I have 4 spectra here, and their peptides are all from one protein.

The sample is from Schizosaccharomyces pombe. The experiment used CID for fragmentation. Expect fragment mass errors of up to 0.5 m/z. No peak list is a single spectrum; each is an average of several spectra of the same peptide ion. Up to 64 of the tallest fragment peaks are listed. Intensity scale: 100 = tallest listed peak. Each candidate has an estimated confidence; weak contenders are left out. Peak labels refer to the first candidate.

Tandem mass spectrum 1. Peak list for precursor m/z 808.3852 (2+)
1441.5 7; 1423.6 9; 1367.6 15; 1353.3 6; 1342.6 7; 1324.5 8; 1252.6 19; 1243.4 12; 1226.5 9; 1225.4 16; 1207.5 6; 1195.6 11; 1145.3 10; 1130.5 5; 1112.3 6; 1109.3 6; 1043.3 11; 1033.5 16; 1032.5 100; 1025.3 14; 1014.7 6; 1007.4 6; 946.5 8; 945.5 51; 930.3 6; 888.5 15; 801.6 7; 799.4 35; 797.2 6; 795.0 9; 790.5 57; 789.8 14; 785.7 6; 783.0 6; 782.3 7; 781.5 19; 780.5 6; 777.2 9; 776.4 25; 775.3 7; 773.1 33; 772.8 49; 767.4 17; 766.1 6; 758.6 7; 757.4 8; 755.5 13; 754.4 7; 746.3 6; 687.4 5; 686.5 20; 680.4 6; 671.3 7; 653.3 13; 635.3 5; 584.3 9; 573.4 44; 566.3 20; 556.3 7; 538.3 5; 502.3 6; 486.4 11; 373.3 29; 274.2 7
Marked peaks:
274.2  y2
373.3  y3
486.4  y4
566.3  b5-H2O
573.4  y5
584.3  b5
653.3  b6-H2O
671.3  b6
686.5  y6
687.4  y6 M+1
797.2  b8-H2O
799.4  parent-H2O^2
888.5  y8
930.3  b9
945.5  y9
946.5  y9 M+1
1025.3  b10-H2O
1032.5  y10
1033.5  y10 M+1
1043.3  b10
1112.3  b11-H2O
1130.5  b11
1195.6  y11
1225.4  b12-H2O
1226.5  b12-H2O M+1
1243.4  b12
1252.6  y12
1324.5  b13-H2O
1342.6  b13
1367.6  y13
1423.6  b14-H2O
1441.5  b14
Match: M[+15.9949]TDGYSGSDISIVVR, 0.99

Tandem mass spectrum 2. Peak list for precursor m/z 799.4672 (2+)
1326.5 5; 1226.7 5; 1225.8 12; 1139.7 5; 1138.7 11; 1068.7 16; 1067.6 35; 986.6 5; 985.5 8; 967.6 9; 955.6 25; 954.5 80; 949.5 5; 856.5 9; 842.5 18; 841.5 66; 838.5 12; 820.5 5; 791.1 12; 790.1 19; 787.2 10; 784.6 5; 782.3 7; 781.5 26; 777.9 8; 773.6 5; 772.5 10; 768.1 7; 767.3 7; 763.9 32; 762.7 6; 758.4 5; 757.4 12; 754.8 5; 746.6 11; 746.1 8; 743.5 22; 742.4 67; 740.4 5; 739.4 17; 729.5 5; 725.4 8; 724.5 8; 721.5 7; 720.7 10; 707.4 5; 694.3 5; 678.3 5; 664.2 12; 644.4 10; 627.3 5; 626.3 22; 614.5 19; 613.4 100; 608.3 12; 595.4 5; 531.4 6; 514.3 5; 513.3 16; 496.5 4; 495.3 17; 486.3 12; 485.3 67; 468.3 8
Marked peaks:
468.3  y4-NH3
485.3  y4
486.3  y4 M+1
513.3  b6-H2O
514.3  b6-H2O M+1
531.4  b6
595.4  y5-H2O
613.4  y5
614.5  y5 M+1
626.3  b7-H2O
627.3  b7-H2O M+1
644.4  b7
720.7  y13^2
724.5  y6-H2O
725.4  y6-NH3
729.5  a8
739.4  b8-H2O
740.4  b8-H2O M+1
742.4  y6
743.5  y6 M+1
757.4  b8
758.4  b8 M+1
838.5  b9-H2O
841.5  y7
842.5  y7 M+1
856.5  b9
954.5  y8
955.6  y8 M+1
967.6  b10-H2O
985.5  b10
986.6  b10 M+1
1067.6  y9
1068.7  y9 M+1
1138.7  y10
1139.7  y10 M+1
1225.8  y11
1226.7  y11 M+1
Match: SALTSAILVEKPNVR, 0.99

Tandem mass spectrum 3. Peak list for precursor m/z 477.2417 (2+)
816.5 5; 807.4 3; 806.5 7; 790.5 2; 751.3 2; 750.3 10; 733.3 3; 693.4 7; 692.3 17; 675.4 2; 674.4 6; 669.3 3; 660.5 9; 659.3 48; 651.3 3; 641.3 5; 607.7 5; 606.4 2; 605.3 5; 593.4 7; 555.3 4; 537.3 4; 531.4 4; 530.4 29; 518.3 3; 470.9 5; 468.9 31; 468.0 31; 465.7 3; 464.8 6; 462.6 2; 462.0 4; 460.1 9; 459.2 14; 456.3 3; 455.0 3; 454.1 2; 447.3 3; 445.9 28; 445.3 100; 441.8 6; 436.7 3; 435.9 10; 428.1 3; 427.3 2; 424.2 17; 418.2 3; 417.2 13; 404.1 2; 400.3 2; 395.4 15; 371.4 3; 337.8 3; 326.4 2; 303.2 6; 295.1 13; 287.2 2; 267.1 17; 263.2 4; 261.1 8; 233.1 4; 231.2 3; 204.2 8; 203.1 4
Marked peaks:
204.2  y2
267.1  a2
295.1  b2
303.2  y3
417.2  y4
418.2  y4 M+1
424.2  b3
468.0  parent-H2O^2
530.4  y5
531.4  y5 M+1
537.3  b4
651.3  b5
659.3  y6
733.3  b6-NH3
750.3  b6
751.3  b6 M+1
806.5  y7
807.4  b7
Match: M[+15.9949]FELNVGK, 0.99

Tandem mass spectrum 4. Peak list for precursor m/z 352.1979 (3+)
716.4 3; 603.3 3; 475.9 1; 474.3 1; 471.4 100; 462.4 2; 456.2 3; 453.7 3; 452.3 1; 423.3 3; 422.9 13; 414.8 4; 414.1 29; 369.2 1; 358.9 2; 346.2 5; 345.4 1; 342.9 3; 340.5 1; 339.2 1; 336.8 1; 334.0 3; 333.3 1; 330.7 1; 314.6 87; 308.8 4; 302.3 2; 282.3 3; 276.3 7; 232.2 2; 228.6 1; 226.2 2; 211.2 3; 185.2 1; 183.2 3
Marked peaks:
183.2  a2
211.2  b2
302.3  y5^2
314.6  y8^3
358.9  y6^2
414.1  y7-H2O^2 or y7-NH3^2
422.9  y7^2
452.3  b4
456.2  y4
462.4  y8-H2O^2
471.4  y8^2
603.3  y5
716.4  y6
Match: LPQLFSHGR, 0.99

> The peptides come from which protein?
Suppressor protein of bem1/bed5 double mutants (vps4, Q09803).

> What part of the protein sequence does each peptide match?
SALTSAILVEKPNVR (113-127), LPQLFSHGR (151-159), MFELNVGK (303-310), MTDGYSGSDISIVVR (326-340).

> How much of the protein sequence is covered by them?
Residues covered: 47; residues in the protein: 432; coverage: 11%.